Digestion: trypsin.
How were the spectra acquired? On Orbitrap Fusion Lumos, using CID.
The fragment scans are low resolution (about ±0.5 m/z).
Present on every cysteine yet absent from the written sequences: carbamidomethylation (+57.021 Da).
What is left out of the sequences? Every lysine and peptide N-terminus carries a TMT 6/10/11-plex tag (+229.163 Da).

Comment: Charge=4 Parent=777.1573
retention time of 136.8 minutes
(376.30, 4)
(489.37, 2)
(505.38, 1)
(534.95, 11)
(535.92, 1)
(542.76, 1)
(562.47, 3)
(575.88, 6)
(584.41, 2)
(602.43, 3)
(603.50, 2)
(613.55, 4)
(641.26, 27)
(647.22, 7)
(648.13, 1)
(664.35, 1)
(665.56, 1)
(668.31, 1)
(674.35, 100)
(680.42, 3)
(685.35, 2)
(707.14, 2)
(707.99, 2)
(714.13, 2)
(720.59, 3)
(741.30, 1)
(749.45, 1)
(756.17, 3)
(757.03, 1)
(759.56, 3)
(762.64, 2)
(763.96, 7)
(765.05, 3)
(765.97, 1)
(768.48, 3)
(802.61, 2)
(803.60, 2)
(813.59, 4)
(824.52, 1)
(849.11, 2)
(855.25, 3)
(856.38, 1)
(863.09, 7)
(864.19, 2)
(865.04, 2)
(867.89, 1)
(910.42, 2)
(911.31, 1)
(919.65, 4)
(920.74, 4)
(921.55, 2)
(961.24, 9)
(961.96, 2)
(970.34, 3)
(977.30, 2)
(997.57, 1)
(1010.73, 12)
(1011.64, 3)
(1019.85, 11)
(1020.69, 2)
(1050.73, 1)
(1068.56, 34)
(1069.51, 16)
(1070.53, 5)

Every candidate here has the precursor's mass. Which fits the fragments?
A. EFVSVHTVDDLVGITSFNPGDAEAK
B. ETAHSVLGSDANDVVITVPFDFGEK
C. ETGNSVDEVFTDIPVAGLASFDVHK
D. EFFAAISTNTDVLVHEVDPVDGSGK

It's B: ETAHSVLGSDANDVVITVPFDFGEK.

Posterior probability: 99%
Fragment matches: 376.30 (y1); 562.47 (y3); 1068.56 (y7); 534.95 (y7 2+); 763.96 (b13 2+); 813.59 (b14 2+); 863.09 (b15 2+); 919.65 (b16 2+); 1019.85 (b18 2+); 961.24 (b17-H2O 2+); 1010.73 (b18-H2O 2+); 1069.51 (y7 isotope)